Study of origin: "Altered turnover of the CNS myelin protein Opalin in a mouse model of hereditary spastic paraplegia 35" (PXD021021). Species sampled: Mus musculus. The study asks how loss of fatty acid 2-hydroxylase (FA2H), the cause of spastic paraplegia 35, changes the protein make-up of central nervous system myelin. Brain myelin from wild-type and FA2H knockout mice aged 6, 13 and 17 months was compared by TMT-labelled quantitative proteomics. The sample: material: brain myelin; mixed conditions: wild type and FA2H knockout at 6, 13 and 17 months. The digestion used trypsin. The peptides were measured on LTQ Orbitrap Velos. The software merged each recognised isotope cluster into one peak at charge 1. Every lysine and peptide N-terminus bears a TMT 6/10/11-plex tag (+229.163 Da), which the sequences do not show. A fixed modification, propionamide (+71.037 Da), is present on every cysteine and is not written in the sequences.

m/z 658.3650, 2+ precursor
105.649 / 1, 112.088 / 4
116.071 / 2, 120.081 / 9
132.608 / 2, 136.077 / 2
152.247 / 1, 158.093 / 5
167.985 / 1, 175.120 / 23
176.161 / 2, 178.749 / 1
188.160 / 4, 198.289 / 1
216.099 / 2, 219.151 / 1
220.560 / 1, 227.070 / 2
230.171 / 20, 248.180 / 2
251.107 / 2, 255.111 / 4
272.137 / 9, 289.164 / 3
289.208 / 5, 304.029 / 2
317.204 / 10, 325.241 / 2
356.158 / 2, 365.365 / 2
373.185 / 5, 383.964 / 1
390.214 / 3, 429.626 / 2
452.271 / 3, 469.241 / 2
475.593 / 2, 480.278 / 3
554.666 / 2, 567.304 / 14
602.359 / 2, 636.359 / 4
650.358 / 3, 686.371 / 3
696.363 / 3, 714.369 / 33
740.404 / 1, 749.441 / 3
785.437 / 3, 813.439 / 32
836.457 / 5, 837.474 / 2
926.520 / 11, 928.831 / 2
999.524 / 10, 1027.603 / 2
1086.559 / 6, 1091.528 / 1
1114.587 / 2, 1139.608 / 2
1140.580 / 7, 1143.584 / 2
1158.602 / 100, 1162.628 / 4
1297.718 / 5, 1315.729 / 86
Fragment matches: 175.120 y1+ +R, 289.164 y2+ +N, 390.214 y3+ +T, 602.359 y5+ +VL, 749.441 y6+ +F, 836.457 y7+ +S, 999.524 y8+ +Y, 317.204 b1+ +S, 567.304 b3+ +YS, 714.369 b4+ +F, 813.439 b5+ +V, 926.520 b6+ +L, 158.093 y1-NH3+, 272.137 y2-NH3+, 373.185 y3-NH3+, 696.363 b4-H2O+, 289.208 a1+, 452.271 a2+, 686.371 a4+, 1315.729 prec+, 112.088 Imm-R-NH3, 120.081 Imm-F, 136.077 Imm-Y, 230.171 tag ion
Leading candidate: SYSFVLTNR
Conf.: secure, 99%
PTMs: only the fixed ones | Molecular formula: C57[13C]4H95N14[15N]O17 | Calculated mass: 1314.7135 Da | Cleavages seen: 8 of 8 | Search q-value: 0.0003 | Measured neutral mass: 1314.715 Da | Order not fixed by the main ion series: none